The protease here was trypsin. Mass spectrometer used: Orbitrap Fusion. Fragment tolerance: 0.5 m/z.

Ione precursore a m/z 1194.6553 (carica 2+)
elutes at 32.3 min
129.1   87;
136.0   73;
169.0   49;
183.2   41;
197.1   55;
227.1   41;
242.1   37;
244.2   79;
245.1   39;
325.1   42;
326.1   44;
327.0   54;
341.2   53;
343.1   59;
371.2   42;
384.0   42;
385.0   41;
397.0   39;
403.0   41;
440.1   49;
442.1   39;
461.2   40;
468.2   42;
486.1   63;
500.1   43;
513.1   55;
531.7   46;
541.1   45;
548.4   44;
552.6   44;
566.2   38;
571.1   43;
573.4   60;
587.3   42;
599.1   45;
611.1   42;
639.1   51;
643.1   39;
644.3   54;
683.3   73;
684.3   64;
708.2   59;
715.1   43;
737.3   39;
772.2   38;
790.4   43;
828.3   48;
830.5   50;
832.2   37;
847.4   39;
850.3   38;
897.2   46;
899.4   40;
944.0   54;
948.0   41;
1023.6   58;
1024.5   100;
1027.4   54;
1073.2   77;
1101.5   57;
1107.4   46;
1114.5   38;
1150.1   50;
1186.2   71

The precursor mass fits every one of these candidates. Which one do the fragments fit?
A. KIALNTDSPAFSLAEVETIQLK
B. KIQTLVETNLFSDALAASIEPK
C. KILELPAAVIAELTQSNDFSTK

B, KIQTLVETNLFSDALAASIEPK.

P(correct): 99%
Fragment matches: b2 (242.1), y2 (244.2), y4 (486.1), y5 (573.4), y6 (644.3), b6 (683.3), y7 (715.1), y8 (828.3), y9 (899.4), b9 (1027.4), y11 (1101.5)